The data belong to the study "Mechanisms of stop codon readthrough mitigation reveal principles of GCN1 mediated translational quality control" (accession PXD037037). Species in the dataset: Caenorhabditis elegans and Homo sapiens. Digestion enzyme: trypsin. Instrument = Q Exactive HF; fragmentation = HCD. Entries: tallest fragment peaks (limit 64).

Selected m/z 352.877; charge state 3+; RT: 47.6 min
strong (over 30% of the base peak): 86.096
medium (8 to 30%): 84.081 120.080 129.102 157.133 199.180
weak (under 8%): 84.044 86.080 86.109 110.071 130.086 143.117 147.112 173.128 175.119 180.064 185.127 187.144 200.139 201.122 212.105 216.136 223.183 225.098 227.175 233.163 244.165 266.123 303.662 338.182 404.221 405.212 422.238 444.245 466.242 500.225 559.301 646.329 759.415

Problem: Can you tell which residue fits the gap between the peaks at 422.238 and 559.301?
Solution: Observed 137.063, residue mass 137.059, matched to histidine (H).

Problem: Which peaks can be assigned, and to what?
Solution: y1+ +K at 147.112 | y3+ +QF at 422.238 | y4+ +H at 559.301 | y5+ +S at 646.329 | y6+ +L at 759.415 | b2+ +AL at 185.127 | y1-H2O+ at 129.102 | y1-NH3+ at 130.086 | y3-NH3+ at 405.212 | a2+ at 157.133 | internal LS-CO at 173.128 | internal LL-CO at 199.180 | internal LS at 201.122 | internal SH at 225.098 | internal LL at 227.175 | internal HQ at 266.123 | internal LSH at 338.182 | internal LSHQ at 466.242 | internal SHQF at 500.225 | Imm-Q-NH3 at 84.044 | Imm-K-NH3 at 84.081 | Imm-L/I at 86.096 | Imm-H at 110.071 | Imm-F at 120.080

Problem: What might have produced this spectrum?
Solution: ALLLSHQFK
Match probability: 99%
Not ruled out: none